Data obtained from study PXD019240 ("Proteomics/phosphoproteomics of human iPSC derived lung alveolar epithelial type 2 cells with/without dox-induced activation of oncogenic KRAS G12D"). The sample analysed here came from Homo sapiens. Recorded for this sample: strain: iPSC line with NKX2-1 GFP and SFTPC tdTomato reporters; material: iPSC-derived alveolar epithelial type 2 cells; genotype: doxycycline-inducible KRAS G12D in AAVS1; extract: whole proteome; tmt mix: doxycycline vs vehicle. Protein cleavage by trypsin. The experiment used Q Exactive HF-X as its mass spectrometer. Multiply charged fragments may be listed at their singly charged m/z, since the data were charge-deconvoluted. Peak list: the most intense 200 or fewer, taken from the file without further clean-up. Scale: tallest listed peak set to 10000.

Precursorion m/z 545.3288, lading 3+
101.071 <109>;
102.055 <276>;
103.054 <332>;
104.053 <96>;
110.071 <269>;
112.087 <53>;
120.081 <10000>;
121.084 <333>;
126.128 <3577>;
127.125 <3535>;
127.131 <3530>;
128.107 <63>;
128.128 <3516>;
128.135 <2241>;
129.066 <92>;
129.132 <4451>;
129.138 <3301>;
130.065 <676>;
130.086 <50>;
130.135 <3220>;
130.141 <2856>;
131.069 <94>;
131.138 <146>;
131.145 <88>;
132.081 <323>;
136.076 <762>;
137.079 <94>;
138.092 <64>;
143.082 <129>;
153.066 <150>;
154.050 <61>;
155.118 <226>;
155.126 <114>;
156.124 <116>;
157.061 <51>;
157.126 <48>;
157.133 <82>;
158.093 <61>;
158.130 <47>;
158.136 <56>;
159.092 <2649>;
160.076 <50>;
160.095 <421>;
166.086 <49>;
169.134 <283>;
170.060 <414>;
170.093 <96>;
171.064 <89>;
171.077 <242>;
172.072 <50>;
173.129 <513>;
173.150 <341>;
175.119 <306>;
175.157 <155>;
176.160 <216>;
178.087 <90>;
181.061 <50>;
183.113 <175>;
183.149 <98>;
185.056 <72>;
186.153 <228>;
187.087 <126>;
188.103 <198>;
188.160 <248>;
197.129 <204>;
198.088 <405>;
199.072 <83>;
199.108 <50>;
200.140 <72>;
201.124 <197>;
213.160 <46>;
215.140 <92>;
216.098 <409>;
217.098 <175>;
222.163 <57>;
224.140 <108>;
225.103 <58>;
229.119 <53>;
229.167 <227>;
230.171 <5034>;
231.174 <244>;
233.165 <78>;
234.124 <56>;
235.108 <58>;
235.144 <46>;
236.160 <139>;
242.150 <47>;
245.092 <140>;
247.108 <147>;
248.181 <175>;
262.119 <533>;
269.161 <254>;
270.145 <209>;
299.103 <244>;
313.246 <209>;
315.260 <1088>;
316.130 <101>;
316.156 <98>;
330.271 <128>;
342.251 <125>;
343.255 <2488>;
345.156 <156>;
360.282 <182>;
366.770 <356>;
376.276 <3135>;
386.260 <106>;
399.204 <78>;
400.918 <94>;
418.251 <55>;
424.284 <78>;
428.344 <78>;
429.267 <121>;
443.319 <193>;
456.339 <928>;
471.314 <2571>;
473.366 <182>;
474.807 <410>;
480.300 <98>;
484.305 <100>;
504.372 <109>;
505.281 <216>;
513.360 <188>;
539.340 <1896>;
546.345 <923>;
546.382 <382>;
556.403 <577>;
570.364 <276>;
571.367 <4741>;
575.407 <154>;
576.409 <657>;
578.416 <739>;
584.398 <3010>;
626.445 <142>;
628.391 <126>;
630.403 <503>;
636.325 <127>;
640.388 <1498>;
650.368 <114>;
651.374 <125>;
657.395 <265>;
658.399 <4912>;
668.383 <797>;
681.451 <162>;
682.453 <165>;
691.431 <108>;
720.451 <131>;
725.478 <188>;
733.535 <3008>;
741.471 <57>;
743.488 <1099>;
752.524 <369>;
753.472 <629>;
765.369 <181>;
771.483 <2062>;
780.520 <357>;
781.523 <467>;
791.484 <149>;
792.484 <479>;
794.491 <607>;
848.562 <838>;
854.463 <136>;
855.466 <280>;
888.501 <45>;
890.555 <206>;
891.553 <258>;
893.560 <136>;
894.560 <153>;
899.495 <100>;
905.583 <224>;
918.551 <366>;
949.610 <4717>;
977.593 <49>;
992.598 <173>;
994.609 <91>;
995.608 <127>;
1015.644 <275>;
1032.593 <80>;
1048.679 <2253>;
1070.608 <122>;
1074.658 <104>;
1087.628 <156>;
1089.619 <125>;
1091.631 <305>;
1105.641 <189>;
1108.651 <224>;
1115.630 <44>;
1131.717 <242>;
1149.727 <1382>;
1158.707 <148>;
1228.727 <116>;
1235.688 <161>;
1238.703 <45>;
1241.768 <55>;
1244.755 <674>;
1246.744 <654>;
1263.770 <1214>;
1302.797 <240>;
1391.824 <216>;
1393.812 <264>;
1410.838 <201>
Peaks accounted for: 101.071: Imm-Q, 102.055: Imm-E, 126.128: tag reporter, 127.125: tag reporter, 127.131: tag reporter, 128.128: tag reporter, 128.135: tag reporter, 129.132: tag reporter, 129.138: tag reporter, 130.135: tag reporter, 130.141: tag reporter, 131.138: tag reporter, 131.145: tag reporter, 136.076: Imm-Y, 137.079: Imm-Y M+1, 159.092: Imm-W, 160.095: Imm-W M+1, 230.171: tag ion, 231.174: tag ion M+1, 315.260: a(1), 343.255: b(1), 376.276: y(1), 443.319: a(2), 471.314: b(2), 539.340: y(2), 556.403: a(3), 584.398: b(3), 650.368: y(3)-18, 668.383: y(3), 681.451: b(4), 752.524: a(5), 780.520: b(5), 854.463: y(4)
Hits:
* [TMT6plex]-LQLPVWEYK[TMT6plex]	firm
Elemental formula: C74[13C]8H126N14[15N]2O18 | Precursor mass error: +0.0 ppm | Explained intensity: 45% | Bond coverage: 8 of 8 | Precursor neutral mass: 1632.965 Da